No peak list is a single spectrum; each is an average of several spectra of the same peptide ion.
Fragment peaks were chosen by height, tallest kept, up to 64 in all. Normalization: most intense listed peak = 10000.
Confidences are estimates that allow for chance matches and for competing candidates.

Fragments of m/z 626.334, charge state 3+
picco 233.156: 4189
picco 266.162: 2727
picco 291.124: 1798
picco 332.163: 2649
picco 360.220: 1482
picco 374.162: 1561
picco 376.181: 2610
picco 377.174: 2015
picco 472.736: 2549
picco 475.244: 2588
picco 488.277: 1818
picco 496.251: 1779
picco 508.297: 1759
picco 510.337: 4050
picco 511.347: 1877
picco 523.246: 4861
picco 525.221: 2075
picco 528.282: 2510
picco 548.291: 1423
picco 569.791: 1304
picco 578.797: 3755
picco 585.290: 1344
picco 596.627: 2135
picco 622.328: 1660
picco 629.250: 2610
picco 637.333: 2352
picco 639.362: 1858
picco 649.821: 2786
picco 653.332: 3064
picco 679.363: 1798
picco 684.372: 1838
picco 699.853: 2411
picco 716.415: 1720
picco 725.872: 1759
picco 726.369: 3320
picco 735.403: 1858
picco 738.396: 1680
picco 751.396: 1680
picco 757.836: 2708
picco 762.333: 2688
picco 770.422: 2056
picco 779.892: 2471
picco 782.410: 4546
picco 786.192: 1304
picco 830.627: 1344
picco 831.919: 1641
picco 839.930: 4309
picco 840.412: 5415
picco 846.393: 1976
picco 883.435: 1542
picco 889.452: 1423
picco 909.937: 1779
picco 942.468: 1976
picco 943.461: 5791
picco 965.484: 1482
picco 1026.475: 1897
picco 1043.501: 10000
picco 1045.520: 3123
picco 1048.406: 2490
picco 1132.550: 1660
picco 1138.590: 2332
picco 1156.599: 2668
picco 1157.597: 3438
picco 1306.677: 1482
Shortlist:
- VVDLFFITDGMELLHK, 99%
Modified residues: none; Chemical formula: C88H137N19O24S; Theoretical neutral mass: 1875.9805 Da; Share of listed intensity explained: 37%; Bond coverage: 10 of 15; Residues whose order the peaks leave open: D9-G10, L13-K16
Identified fragments: y2-H2O+ = 266.162; int DLF = 376.181; y4+ = 510.337; y4+ M+1 = 511.347; int DLFF = 523.246; y10-H2O++ = 569.791; y10++ = 578.797; y5+ = 639.362; y12++ = 725.872; y6+ = 770.422; y13++ = 782.410; y14++ = 839.930; y15++ = 889.452; y8+ = 942.468; y9-NH3+ = 1026.475; y9+ = 1043.501; y10-H2O+ = 1138.590; y10+ = 1156.599; y10+ M+1 = 1157.597

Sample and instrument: The sample originates from Zea mays. Fragmentation = CID.